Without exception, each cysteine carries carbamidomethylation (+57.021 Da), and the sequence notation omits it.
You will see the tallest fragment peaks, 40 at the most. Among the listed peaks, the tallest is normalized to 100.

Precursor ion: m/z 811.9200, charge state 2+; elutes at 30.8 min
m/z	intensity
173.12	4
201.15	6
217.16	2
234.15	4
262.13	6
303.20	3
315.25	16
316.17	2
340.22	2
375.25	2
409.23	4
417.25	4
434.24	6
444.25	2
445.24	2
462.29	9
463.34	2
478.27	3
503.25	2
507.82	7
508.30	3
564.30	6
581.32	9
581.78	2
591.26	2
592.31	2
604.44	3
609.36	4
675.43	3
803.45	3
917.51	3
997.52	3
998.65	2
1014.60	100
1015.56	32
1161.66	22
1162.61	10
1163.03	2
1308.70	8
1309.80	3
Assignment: SLNFFPNQATQTVR (0.99)
Molecular formula: C72H111N21O22
Monoisotopic mass: 1621.8213 Da
Error: +2.6 ppm
Explained intensity: 85%
Protein's organism: Nitrosopumilus maritimus
Assignments:
173.12 → a2
201.15 → b2
315.25 → b3
375.25 → y3
434.24 → a4
444.25 → b4-H2O
445.24 → b4-NH3
462.29 → b4
463.34 → b4 iso1
503.25 → y4
507.82 → y9^2
581.32 → a5 or y10^2
591.26 → b5-H2O
592.31 → b5-NH3
604.44 → y5
609.36 → b5
675.43 → y6
917.51 → y8
997.52 → y9-NH3
998.65 → y9-NH3 iso1
1014.60 → y9
1015.56 → y9 iso1
1161.66 → y10
1162.61 → y10 iso1
1308.70 → y11
1309.80 → y11 iso1

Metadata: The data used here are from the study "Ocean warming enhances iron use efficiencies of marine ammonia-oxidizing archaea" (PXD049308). Derived from Nitrosopumilus maritimus SCM1. Recorded for this sample: strain: SCM1; material: whole cells; medium: trace metal clean medium with 1 mM ammonia. The protease used was trypsin. Spectra from Orbitrap Fusion. Expect fragment mass errors of up to 0.5 m/z.